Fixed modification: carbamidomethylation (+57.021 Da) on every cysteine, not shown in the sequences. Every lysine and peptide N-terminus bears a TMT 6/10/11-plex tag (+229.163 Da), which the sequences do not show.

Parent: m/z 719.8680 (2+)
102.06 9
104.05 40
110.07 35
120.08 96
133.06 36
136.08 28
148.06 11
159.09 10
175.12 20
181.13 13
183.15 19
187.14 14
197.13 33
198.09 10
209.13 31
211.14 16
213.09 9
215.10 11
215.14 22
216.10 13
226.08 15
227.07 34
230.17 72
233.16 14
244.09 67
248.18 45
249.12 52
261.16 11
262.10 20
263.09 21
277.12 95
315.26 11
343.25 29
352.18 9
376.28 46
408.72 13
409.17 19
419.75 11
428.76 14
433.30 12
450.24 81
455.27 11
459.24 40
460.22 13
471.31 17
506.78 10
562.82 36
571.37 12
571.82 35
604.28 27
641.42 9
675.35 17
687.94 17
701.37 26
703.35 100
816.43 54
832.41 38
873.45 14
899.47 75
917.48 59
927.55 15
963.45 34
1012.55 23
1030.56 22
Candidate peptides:
  DDSGVITIFEN (0.99)
Modifications: only the fixed ones
Precursor error: +1.7 ppm
Intensity explained: 38%
Cleavages seen: 8 of 10
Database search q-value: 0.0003
Protein match: Trypsin-like peptidase domain-containing protein (DQK91_21055, A0A6P1ZCA3)
Location: 236-246
Neutral mass: 1437.721 Da
Residues whose order the peaks leave open: D1-D2, S3-G4
Annotated peaks:
102.06 imm. E
120.08 imm. F
133.06 y1+
230.17 intact tag
244.09 y2-H2O+
262.10 y2+
409.17 y3+
460.22 b2+
604.28 b4+
675.35 a5+
703.35 b5+
816.43 b6+
899.47 b7-H2O+
917.48 b7+
1012.55 b8-H2O+
1030.56 b8+

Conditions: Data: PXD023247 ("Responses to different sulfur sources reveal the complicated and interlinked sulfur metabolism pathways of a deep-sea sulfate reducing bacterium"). Sample origin: Oceanidesulfovibrio marinus. Protein cleavage by trypsin. The spectra come from Q Exactive Plus, and fragmentation was by HCD.